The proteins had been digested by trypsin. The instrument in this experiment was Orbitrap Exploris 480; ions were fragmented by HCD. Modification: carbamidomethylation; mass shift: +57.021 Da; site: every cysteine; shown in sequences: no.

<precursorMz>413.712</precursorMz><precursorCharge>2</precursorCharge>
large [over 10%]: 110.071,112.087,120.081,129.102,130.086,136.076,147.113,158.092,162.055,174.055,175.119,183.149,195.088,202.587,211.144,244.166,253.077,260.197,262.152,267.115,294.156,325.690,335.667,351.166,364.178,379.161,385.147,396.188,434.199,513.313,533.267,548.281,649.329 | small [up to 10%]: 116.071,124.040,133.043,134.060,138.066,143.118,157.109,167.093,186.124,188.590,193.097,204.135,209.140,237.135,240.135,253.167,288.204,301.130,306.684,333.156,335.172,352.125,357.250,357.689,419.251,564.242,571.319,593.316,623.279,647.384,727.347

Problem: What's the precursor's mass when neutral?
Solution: The calculation (m/z − 1.00728) × 2 returns 825.409 Da.

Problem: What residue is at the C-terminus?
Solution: Arginine, R.

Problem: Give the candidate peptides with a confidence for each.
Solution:
1. VGHVGDSR	99%

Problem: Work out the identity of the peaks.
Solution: 110.07 -> Imm-H, 112.09 -> Imm-R-NH3, 129.10 -> a2, 157.11 -> y1-H2O, 158.09 -> y1-NH3, 175.12 -> y1, 262.15 -> y2, 294.16 -> b3, 335.67 -> y6++, 364.18 -> y7++, 434.20 -> y4, 533.27 -> y5, 727.35 -> y7

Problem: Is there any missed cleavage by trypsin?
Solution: The peptide contains none.